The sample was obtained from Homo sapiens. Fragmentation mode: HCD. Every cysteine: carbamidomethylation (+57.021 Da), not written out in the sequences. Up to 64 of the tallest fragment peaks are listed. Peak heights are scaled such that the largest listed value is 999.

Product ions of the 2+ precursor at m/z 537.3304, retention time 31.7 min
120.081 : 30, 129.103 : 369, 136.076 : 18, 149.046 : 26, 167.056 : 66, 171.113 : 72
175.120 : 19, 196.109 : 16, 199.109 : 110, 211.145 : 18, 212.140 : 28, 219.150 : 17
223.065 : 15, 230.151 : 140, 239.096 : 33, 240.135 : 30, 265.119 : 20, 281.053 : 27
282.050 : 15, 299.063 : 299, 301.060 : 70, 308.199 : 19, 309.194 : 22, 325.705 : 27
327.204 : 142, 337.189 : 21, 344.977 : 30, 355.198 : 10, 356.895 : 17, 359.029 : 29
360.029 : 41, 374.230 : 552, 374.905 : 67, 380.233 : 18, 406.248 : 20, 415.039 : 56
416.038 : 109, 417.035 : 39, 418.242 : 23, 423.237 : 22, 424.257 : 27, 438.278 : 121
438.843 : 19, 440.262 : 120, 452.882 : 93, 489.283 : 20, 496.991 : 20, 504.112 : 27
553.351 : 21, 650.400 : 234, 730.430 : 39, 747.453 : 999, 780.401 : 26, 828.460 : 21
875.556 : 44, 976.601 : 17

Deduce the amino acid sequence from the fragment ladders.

Since the precursor at m/z 537.3304 has charge 2+, its neutral mass is 1072.646 Da.

y series read C-terminus first; origin at water plus a proton (19.018):
y1 175.120: +156.102 = R
y(n) 440.262: +265.142 = tentatively H + K, order unknown
y(n) 553.351: +113.089 = L/I
y(n) 650.400: +97.049 = P
y(n) 747.453: +97.053 = P
y(n) 875.556: +128.103 = K
y(n) 976.601: +101.045 = T
Interval from the last y ion to the full peptide (MH+): 97.05 = P

b series, read from the N-terminus, beginning at a proton (1.007):
b2 199.109: +198.102 = tentatively P + T, order unknown
b3 327.204: +128.095 = K
b4 424.257: +97.053 = P

Putting the steps together: PTKPPL[265.142]R. This is not a full sequence. I and L are not distinguished.

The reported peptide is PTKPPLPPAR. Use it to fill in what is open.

The gap of 265.142 is PPA, calculated 265.143.
Calculated mass 1072.639 Da; observed 1072.646 Da.

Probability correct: 99%
Fragment annotation:
171.113: a2
175.120: y1
199.109: b2
211.145: int(PL)
212.140: int(TK-H2O)
230.151: int(TK)
308.199: int(PPL)
309.194: b3-H2O
325.705: y6++
327.204: b3
374.230: y7++
406.248: b4-H2O
423.237: y4-NH3
424.257: b4
438.278: y8++
440.262: y4
553.351: y5
650.400: y6
730.430: y7-NH3
747.453: y7
875.556: y8
976.601: y9